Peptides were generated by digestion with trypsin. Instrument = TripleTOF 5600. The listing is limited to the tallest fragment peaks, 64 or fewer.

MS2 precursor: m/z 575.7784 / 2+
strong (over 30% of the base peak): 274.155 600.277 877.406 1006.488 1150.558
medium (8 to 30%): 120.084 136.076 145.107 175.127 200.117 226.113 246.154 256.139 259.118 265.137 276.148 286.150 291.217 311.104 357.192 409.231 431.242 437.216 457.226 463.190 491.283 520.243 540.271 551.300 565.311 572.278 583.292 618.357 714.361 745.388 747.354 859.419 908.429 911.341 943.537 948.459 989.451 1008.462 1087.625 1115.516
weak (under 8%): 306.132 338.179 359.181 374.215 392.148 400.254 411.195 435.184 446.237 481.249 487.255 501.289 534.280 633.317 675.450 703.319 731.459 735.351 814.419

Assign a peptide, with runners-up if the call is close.
(itraq4)-EYYFQTR
Posterior probability: 0.95

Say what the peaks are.
y4 = 551.30; y4²⁺ = 276.15; y5 +Y = 714.36; y6 +Y = 877.41; b1 +(itraq4)-E = 274.16; b2 +Y = 437.22; b3 +Y = 600.28; b4 +F = 747.35; y6-H2O = 859.42; a1 = 246.15; a3 = 572.28; imm Y = 136.08

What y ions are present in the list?
y4, y5 and y6.